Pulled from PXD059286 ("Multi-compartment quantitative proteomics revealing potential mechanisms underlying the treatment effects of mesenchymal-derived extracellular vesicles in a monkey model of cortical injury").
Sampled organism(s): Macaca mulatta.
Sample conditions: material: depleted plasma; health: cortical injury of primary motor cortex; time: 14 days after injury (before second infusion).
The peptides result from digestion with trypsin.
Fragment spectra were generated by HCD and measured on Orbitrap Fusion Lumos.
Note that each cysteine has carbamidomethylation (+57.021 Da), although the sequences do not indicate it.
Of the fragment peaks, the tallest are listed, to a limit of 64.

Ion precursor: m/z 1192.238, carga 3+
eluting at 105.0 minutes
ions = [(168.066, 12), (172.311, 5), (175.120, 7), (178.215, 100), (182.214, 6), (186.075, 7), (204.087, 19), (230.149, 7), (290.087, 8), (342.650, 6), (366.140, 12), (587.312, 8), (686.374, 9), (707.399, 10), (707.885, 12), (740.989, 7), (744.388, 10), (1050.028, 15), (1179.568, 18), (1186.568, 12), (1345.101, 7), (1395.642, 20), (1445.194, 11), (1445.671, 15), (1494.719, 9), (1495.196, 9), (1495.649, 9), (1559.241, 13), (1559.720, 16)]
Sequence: EVTKEVVTSEDGSDCPEAIDLGIGTLDEFRHR - high, 90%
PTMs: only the fixed ones | Monoisotopic mass: 3573.6893 Da | Explained intensity: 37% | Cleavages seen: 10 of 31 | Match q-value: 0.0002 | Order not shown by the fragments: E1-K4, S9-D11, G12-D14, C15-D20, L21-D27, E28-H31
Fragment annotation: {"y1": 175.12, "b5": 587.31, "b6": 686.37, "y12 2+": 707.40, "y5": 744.39, "y18 2+": 1050.03, "y21 2+": 1179.57, "parent-NH3 3+": 1186.57, "y24 2+": 1345.10, "y25 2+": 1395.64, "y26 2+": 1445.19, "y27 2+": 1494.72, "y28 2+": 1559.24}